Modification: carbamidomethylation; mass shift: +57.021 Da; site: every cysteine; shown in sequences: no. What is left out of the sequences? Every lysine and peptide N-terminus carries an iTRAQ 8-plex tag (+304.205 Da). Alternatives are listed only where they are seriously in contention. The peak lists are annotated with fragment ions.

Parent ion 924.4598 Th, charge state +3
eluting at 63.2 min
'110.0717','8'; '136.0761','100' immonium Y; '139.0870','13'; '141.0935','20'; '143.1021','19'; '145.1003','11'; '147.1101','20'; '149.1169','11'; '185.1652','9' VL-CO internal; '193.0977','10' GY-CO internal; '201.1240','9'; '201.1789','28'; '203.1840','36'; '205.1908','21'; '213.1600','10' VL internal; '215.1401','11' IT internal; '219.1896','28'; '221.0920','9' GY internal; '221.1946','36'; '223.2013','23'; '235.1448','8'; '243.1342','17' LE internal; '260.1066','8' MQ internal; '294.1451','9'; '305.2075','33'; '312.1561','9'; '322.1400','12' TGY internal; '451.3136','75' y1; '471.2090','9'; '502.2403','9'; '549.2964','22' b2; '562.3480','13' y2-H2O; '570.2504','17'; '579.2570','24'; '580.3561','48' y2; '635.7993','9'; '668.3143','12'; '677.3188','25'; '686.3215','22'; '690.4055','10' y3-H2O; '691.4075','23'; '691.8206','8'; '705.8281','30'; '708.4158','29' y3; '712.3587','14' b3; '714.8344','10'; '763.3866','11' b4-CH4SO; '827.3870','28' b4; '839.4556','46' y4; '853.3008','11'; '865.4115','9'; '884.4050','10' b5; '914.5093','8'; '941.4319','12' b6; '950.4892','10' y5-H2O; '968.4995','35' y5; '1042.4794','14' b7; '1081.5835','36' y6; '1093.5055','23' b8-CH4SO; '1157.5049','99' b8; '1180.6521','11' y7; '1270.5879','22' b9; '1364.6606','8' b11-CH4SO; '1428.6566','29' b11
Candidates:
#1 PM[+15.9949]YDGGTDITGYVLEMQEK - toss-up
#2 P[+15.9949]MYDGGTDITGYVLEMQEK - toss-up
Too few site-determining ions to place the modification firmly.

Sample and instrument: Biological source: Sus scrofa domesticus. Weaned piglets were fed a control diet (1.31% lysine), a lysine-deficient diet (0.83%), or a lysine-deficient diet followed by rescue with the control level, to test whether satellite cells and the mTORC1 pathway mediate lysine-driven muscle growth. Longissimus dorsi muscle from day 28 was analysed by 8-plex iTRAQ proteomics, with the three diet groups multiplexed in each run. Experimental condition: run type: fraction series; strain: Duroc x Landrace x Large White crossbred; material: longissimus dorsi skeletal muscle; multiplexed diets: control (1.31% lysine), lysine deficiency (0.83% lysine), lysine rescue, pooled reference; fraction: 12. Protease used: trypsin. Recorded with HCD fragmentation (instrument: Orbitrap Fusion).